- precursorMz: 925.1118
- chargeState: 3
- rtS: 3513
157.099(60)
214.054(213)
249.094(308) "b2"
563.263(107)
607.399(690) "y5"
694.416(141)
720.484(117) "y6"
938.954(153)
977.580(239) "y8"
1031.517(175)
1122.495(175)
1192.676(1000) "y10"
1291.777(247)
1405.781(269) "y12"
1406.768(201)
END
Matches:
- TM[Oxidation]VDFM[Oxidation]YYGEVNVSQEQLPHILK	good, 90%
Theoretical neutral mass: 2772.3139 Da | Error: -0.1 ppm | Explained intensity: 64% | Cleavages seen: 6 of 22 | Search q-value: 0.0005 | Neutral mass: 2772.314 Da | Residues the ladder does not order: T1-M2, V3-V11, N12-V13, S14-Q15, E16-Q17, P19-K23

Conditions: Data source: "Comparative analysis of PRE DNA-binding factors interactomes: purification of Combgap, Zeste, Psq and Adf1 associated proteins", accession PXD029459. Organism of origin: Drosophila melanogaster. Recorded for this sample: strain: S2 cells; material: nuclear extract; extract: immunoprecipitation eluate. Enzyme used for proteolysis: trypsin. Run on Orbitrap Fusion Lumos.